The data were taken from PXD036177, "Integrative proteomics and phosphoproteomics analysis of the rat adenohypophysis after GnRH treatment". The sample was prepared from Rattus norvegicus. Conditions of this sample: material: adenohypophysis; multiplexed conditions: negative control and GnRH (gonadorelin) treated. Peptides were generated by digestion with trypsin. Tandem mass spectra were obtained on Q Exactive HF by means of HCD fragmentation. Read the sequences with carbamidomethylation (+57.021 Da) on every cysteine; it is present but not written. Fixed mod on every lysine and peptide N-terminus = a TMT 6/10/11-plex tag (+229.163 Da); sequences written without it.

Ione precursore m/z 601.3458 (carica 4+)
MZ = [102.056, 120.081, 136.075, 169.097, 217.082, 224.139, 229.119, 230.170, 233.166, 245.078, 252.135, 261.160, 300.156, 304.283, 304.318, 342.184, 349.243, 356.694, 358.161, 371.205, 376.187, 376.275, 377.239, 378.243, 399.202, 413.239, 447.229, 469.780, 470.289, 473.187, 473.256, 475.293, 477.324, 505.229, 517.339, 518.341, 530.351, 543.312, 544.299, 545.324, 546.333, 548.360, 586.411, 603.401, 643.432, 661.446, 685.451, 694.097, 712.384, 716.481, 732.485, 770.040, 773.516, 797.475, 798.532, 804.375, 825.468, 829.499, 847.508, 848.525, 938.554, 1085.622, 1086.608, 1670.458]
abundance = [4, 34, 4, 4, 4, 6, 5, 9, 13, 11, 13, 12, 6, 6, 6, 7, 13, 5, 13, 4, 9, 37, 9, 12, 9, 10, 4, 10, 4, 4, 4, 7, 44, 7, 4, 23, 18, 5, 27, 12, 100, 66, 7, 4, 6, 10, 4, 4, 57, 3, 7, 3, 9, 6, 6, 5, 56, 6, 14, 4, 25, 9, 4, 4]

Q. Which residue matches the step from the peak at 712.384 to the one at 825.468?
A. The residue mass of leucine or isoleucine (L/I) is 113.084, which matches the gap of 113.084.

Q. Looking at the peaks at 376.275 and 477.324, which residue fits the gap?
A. Between the peaks lies a gap of 101.049, matching threonine (T), for which the residue mass is 101.048.

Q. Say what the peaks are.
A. y1+ +K at 376.275, y2+ +T at 477.324, y3+ +A at 548.360, y4+ +I at 661.446, y5+ +A at 732.485, y6+ +D at 847.508, y8++ +EI at 545.324, b2+ +EN at 473.256, b3+ +A at 544.299, b5+ +PA at 712.384, b6+ +I at 825.468, b7+ +I at 938.554, b8+ +F at 1085.622, y3-H2O+ at 530.351, y4-H2O+ at 643.432, y6-H2O+ at 829.499, a6+ at 797.475, int(AP) at 169.097, int(DE-CO) at 217.082, int(ID) at 229.119, int(IF-CO) at 233.166, int(DE) at 245.078, int(IF) at 261.160, int(IDA) at 300.156, int(IDE) at 358.161, int(FID) at 376.187, int(IDAI) at 413.239, int(DEID) at 473.187, int(FIDE) at 505.229, imm. E at 102.056, imm. F at 120.081, cleaved tag at 230.170

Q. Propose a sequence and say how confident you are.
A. {"ENAPAIIFIDEIDAIATK": 0.99}

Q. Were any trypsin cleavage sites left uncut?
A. No, none.

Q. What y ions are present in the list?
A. y1, y2, y3, y4, y5, y6 and y8.